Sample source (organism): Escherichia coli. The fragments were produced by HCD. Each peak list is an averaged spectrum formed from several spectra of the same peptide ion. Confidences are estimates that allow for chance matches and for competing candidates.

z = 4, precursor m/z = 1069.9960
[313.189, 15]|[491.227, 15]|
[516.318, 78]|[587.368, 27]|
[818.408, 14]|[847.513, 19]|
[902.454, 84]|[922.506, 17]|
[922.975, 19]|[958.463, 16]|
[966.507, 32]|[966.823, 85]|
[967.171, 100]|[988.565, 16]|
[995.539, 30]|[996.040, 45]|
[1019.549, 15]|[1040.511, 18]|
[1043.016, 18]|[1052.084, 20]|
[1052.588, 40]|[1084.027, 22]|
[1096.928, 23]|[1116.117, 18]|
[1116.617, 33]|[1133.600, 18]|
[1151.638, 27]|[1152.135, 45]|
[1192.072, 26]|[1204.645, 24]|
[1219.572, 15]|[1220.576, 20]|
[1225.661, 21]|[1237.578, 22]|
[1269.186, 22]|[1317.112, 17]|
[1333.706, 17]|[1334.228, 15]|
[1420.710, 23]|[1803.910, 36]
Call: GGVNYLFDNGVTPYFSYSESFEPASQTDANGDLFAPSKGK
Est. probability: 0.90
PTMs: none | Matched intensity: 45% | Order not shown by the fragments: G1-Y5, L6-T12, P13-F15, S16-Y17, S18-E19, F21-E22, P23-A24, S25-Q26, T27-D28, G31-D32, L33-F34, P36-K40
What each peak is:
* 516.318 = y5
* 587.368 = y6
* 847.513 = y8
* 1019.549 = y10
* 1133.600 = y11
* 1204.645 = y12
* 1420.710 = y14
* 818.408 = y16^2+
* 1803.910 = y18
* 902.454 = y18^2+
* 1040.511 = y20^2+
* 1084.027 = y21^2+
* 1192.072 = y23^2+
* 1317.112 = y25^2+
* 491.227 = b5
* 1237.578 = b12
* 958.463 = y19-NH3^2+
* 1219.572 = b12-H2O
* 1220.576 = b12-NH3
* 313.189 = PSK internal